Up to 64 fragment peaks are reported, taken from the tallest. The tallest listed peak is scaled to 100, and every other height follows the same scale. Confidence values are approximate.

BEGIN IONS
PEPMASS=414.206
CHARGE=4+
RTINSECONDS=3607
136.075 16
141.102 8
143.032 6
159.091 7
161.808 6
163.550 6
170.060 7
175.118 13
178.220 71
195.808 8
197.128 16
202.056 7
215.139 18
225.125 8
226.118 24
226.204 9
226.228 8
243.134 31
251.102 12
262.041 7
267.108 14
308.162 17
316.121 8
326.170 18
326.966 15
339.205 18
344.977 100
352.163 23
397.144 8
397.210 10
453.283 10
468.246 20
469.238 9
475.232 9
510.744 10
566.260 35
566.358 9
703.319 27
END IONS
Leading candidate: LK(+114.04)DYAFVHFEDR - 90%
Chemical formula: C76H108N20O22; Share of listed intensity explained: 23%; Bonds covered: 5 of 11; Precursor neutral mass: 1652.795 Da; Order not shown by the fragments: L1-Y4, F6-V7, F9-D11
Identified fragments:
y4	566.26
y5	703.32
y5++	352.16
b2-NH3	339.21
Imm-Y	136.08
y1	175.12
y8++	510.74
y7++	475.23

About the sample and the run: Source organism: Homo sapiens. The sample: strain: HEK293T; material: cells; genotype: mysterin wild type overexpression; extract: K-ε-GG ubiquitin remnant peptide enrichment. The sample was digested using trypsin. Instrument: Orbitrap Fusion Lumos, HCD.